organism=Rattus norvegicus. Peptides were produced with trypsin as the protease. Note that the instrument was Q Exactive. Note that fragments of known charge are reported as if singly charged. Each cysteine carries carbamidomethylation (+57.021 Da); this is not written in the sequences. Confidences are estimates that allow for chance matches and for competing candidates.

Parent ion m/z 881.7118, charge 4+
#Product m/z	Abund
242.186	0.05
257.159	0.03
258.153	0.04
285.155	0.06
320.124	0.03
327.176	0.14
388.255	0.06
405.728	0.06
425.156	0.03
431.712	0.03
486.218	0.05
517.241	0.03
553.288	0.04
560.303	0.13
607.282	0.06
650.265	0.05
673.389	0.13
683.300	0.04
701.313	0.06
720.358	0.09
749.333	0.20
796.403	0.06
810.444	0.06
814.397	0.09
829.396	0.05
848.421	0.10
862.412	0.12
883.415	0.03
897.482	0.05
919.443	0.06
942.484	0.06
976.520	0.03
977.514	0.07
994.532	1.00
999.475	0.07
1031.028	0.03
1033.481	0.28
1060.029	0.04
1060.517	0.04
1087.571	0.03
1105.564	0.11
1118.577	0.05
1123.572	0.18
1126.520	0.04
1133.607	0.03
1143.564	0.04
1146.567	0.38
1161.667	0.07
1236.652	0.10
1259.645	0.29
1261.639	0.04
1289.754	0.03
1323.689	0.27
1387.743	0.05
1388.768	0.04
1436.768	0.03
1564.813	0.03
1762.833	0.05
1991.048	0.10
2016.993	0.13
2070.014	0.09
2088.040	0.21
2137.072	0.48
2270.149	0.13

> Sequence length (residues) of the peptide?
Peptide length = 33 residues.

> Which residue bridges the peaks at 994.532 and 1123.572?
A residue mass of 129.043, that of glutamate (E), matches the observed gap of 129.040.

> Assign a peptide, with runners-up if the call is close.
RTS[+79.9663]PQVLGNILKPGTTESGALSLEPSHIGDLQK
Probability: 98%

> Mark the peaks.
994.532: y9
2137.072: y21
1146.567: b10
1259.645: b11
1033.481: b9
1323.689: y12
2088.040: b20
749.333: b6
1123.572: y10
327.176: b3-H3PO4
560.303: y5
2270.149: b22-H2O
673.389: y6
2016.993: b19
862.412: b7
1105.564: y10-H2O
1236.652: y11
2070.014: b20-H2O
977.514: y9-NH3
1161.667: b11-H3PO4
919.443: b8
285.155: int LGN
388.255: y3
607.282: int PSHIGD
810.444: y7
405.728: y7^2
242.186: int LK
1387.743: b12
486.218: int PGTTE
897.482: y8
650.265: b5
1118.577: a10
1060.517: y21-NH3^2
258.153: b2
553.288: y10-H2O^2
1060.029: y21-H2O^2
976.520: y9-H2O
517.241: b9^2
1564.813: y15
257.159: y2-H2O
425.156: b3
1289.754: b12-H3PO4
431.712: b7^2
1436.768: y13